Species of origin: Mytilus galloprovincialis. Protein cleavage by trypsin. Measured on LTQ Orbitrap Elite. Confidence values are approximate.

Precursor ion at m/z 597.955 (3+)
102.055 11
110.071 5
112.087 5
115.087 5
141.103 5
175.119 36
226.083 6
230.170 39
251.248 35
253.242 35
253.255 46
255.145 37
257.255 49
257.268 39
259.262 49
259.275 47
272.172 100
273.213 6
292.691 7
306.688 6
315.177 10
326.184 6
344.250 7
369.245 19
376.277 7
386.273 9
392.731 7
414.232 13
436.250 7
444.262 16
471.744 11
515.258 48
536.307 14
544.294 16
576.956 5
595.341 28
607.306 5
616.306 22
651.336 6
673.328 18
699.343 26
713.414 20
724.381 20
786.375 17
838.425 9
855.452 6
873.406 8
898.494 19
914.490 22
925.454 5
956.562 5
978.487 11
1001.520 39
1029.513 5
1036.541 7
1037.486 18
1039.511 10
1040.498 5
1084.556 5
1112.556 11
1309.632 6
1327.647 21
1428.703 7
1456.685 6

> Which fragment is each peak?
y2	272.17
y4	515.26
tag ion	230.17
a7	1001.52
y2-17	255.15
y1	175.12
b3-17	595.34
y6-64	699.34
y5	616.31
b10-64	1327.65
b4-17	724.38
y7-64	786.38
immonium E	102.06
b8-64	1112.56
b6^2+	471.74
b5-17	838.43
b1	386.27
y8-64	873.41
b11-64	1456.69
b3^2+	306.69
b5	855.45
b7	1029.51
immonium R-17	112.09
b6-17	925.45

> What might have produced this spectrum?
(+229.16)-RPEENSSM(+15.99)TNEPR, near certain, 99%